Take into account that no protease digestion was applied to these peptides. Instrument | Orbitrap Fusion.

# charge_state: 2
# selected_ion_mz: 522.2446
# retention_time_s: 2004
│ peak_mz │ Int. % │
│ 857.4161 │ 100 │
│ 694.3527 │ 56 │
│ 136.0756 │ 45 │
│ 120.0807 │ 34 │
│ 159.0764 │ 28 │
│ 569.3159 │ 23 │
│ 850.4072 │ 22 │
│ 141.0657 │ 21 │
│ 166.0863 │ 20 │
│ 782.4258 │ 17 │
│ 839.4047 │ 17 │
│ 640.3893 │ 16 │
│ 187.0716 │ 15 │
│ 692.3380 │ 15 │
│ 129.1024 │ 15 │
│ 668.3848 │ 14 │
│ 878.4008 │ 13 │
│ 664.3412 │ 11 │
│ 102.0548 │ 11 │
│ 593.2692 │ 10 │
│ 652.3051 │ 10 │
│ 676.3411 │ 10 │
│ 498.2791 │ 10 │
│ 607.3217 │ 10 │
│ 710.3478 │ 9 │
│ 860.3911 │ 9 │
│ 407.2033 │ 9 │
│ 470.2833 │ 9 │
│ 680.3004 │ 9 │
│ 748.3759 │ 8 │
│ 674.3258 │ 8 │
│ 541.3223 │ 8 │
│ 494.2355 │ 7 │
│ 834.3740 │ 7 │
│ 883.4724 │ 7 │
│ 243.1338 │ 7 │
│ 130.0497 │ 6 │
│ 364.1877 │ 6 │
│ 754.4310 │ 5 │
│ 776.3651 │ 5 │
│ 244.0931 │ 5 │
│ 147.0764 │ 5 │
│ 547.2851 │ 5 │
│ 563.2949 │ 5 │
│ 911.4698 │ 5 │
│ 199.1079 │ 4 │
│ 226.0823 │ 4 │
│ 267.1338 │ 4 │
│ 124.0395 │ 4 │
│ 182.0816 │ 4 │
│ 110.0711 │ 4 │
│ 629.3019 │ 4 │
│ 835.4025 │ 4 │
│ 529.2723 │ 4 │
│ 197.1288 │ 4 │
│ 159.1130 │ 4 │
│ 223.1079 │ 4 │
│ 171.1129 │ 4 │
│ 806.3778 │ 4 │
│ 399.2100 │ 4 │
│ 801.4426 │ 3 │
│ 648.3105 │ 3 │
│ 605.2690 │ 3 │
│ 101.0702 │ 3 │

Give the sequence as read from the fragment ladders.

The precursor is at m/z 522.2446, its charge is 2+, and its neutral mass is 1042.475 Da.

y series | from C-terminus | start H2O + H+ (19.018):
y1 166.0863: +147.0685 = F
y2 267.1338: +101.0475 = T
y3 364.1877: +97.0539 = P
y5 607.3217: +243.1340 = a mass that would fit D + K, or R + S
y6 694.3527: +87.0310 = S
y7 857.4161: +163.0634 = Y
MH+ exceeds the last y ion by 186.07, corresponding to a mass that would fit W, or A + D, or E + G

The b ions, taken from the N-terminus, build up from a proton (1.007):
b? 187.0716: +186.0643 = a mass that would fit W, or A + D, or E + G
b? 593.2692: +406.1976 = an open gap
b? 680.3004: +87.0312 = S
b? 878.4008: +198.1004 = a mass that would fit P + T
Last b ion to whole peptide (MH+, less water): 147.07 = F

Across the two ladders, b 593.2692 to the complement of y 607.3217: 156.10 = R

The steps fix [gap 186.0643]YSRSPTF, where a mass stands for residues that they leave open.

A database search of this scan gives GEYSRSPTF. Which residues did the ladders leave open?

186.0643: GE, 186.064 by calculation
Peptide mass: 1042.472 Da (calculated).

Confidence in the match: 99%
Annotation: imm(E) = 102.05; imm(F) = 120.08; imm(Y) = 136.08; a2 = 159.08; y1 = 166.09; int(PT-CO) = 171.11; b2 = 187.07; int(PT) = 199.11; y2 = 267.13; y3 = 364.19; int(YSR) = 407.20; int(YSRS) = 494.24; b5 = 593.27; y5 = 607.32; a6 = 652.31; y6-H2O = 676.34; b6 = 680.30; y6 = 694.35; y7-H2O = 839.40; a8 = 850.41; y7 = 857.42; b8-H2O = 860.39; b8 = 878.40